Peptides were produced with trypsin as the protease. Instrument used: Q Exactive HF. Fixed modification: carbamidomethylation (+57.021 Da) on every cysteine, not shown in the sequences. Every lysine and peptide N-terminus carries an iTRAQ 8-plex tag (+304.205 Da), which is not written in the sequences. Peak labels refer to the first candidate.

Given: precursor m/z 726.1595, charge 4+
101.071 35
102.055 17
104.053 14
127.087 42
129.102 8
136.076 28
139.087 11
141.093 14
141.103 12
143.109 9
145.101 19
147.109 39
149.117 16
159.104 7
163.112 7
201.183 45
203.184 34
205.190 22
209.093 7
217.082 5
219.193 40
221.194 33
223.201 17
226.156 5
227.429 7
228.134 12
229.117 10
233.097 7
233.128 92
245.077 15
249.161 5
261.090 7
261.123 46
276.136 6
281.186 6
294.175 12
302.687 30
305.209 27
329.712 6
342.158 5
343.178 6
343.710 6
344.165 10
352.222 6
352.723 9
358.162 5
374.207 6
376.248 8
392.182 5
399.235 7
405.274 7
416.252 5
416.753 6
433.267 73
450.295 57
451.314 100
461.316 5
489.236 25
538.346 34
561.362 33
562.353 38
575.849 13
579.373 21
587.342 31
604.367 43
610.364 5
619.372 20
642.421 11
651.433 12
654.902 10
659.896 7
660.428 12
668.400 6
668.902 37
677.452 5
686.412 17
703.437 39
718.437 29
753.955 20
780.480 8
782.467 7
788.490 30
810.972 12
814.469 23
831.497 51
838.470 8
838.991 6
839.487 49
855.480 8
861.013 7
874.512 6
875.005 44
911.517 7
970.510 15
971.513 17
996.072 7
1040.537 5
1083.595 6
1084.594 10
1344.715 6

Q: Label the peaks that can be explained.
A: 451.314 = y(1); 538.346 = y(2); 651.433 = y(3); 780.480 = y(4); 911.517 = y(5); 376.248 = b(1); 461.316 = b(3)^2; 575.849 = b(5)^2; 619.372 = b(6)^2; 668.902 = b(7)^2; 718.437 = b(8)^2; 753.955 = b(9)^2; 782.467 = b(10)^2; 810.972 = b(11)^2; 839.487 = b(12)^2; 875.005 = b(13)^2; 996.072 = b(15)^2; 610.364 = b(6)-H2O^2; 659.896 = b(7)-H2O^2; 228.134 = internal VAG; 660.428 = internal IKN; 102.055 = immonium E; 104.053 = immonium M; 305.209 = cleaved tag

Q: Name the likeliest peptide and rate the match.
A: AIKNDSVVAGGGAIEMELSK
Confidence: fairly high

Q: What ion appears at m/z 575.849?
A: m/z 575.849 = b(5)^2; the first 5 residues (AIKND), charge 2+.

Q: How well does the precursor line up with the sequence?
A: The calculated m/z comes out at 726.1675, for an error of -11.0 ppm.

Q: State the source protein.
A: T-complex protein 1 subunit eta (CCT7, A0A8C2XYB5), residues 467 to 486.

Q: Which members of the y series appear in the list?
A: y1, y2, y3, y4 and y5.